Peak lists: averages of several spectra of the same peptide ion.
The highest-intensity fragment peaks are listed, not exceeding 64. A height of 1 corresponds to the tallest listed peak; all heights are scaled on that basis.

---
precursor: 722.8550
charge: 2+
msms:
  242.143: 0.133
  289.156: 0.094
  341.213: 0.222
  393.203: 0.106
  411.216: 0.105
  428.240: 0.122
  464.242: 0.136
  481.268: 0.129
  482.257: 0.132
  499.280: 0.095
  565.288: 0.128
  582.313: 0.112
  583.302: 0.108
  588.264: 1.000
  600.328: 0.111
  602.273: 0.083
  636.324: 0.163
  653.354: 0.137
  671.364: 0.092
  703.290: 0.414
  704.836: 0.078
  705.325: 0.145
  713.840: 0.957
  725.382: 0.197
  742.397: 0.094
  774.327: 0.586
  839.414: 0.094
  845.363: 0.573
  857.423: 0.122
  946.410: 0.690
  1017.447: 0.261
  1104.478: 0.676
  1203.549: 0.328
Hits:
#1 QLVSATAADPSN(+0.98)GGR	high
Modifications: deamidation on N12
Formula: C58H97N19O24
Explained intensity: 89%
Backbone bonds with an ion: 9 of 14
Residues whose order the peaks leave open: Q1-L2, P10-N12, G13-R15
Ion assignments: 289.156 (y3), 588.264 (y6), 703.290 (y7), 774.327 (y8), 845.363 (y9), 946.410 (y10), 1017.447 (y11), 1104.478 (y12), 1203.549 (y13), 602.273 (y13^2+), 242.143 (b2), 341.213 (b3), 428.240 (b4), 499.280 (b5), 600.328 (b6), 671.364 (b7), 742.397 (b8), 857.423 (b9), 411.216 (b4-NH3), 481.268 (b5-H2O), 482.257 (b5-NH3), 582.313 (b6-H2O), 583.302 (b6-NH3), 653.354 (b7-H2O), 839.414 (b9-H2O), 713.840 (prec-H2O^2+)

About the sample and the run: The material is from Zea mays. Fragmentation | CID.